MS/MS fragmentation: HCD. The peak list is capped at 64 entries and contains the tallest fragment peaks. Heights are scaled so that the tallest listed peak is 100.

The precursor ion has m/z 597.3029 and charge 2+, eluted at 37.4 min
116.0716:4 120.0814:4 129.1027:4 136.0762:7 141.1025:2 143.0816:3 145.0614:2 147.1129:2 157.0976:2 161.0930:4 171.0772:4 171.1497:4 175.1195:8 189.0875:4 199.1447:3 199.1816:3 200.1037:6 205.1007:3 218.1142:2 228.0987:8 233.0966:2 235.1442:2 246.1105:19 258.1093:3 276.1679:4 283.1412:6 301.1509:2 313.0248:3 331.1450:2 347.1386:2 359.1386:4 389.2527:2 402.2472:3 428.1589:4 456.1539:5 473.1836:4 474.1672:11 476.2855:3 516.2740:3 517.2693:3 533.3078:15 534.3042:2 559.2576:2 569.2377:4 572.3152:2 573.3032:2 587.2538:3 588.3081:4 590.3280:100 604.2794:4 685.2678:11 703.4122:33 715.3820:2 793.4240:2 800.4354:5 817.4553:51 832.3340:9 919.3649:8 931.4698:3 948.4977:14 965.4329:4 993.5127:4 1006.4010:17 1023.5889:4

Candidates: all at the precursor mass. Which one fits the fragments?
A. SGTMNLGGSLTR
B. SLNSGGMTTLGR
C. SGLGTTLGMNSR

Candidate A. Series b and y, matched ions: 12 for A, 1 for B and 3 for C.

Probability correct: 99%
Marked peaks: b2 at 145.06 | y1 at 175.12 | internal TM-CO at 205.10 | a3 at 218.11 | b3-H2O at 228.10 | internal TM at 233.10 | b3 at 246.11 | y2 at 276.17 | internal TMN at 347.14 | b4-H2O at 359.14 | y3 at 389.25 | b5-H2O at 473.18 | b5-NH3 at 474.17 | y4 at 476.29 | y5 at 533.31 | y6-H2O at 572.32 | y6-NH3 at 573.30 | b6-NH3 at 587.25 | y6 at 590.33 | b6 at 604.28 | y7 at 703.41 | y8-NH3 at 800.44 | y8 at 817.46 | y9-NH3 at 931.47 | y9 at 948.50